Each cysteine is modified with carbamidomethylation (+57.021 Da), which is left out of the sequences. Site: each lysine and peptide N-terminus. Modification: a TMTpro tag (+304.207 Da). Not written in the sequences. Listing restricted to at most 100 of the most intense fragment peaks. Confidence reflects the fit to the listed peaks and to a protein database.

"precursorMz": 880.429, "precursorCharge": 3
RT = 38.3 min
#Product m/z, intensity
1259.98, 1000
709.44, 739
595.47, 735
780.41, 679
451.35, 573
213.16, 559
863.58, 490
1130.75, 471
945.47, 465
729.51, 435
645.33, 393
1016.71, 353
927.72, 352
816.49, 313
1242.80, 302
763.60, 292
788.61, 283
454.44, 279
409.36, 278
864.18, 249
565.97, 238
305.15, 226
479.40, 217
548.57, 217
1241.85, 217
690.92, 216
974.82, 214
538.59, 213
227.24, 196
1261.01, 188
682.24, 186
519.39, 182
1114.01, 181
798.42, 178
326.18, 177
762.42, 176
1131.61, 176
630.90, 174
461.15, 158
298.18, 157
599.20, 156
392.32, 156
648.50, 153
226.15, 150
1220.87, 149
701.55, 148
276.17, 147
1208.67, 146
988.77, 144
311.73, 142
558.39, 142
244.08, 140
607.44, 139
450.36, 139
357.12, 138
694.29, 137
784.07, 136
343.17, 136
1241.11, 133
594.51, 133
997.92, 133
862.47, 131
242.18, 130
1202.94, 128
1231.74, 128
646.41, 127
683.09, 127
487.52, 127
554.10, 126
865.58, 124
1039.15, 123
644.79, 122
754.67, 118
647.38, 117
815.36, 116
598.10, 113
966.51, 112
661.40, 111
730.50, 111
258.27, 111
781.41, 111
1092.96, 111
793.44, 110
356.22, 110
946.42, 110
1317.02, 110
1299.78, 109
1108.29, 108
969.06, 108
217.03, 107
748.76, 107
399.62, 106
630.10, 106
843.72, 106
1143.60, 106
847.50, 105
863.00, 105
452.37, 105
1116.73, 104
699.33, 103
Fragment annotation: {"595.47": "y(3)", "709.44": "y(4)", "780.41": "y(5)", "927.72": "y(6)", "690.92": "y(10)++", "392.32": "b(1)", "479.40": "b(2)", "729.51": "b(4)", "816.49": "b(5)", "945.47": "b(6)", "1016.71": "b(7)", "1130.75": "b(8)", "451.35": "y(1) or a(2)", "538.59": "y(2) or a(3)", "730.50": "b(4) 13C", "781.41": "y(5) 13C", "946.42": "b(6) 13C", "1131.61": "b(8) 13C"}
Candidates, best first:
  SSSYSEANEPDLQM[+15.9949]ANGSK [confident]
Formula: C97[13C]14H177N25[15N]4O42S | Monoisotopic mass: 2638.2678 Da | Share of listed intensity explained: 31% | Bond coverage: 12 of 18 | Observed mass: 2638.265 Da | Order not shown by the fragments: S3-Y4, P10-Q13, G17-K19

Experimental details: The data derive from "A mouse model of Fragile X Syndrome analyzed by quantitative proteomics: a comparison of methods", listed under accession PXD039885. The sample analysed here came from Mus musculus. The protease here was trypsin. Fragmentation was carried out by HCD, with Orbitrap Eclipse as the instrument. Fragment m/z values are accurate only to about 0.5.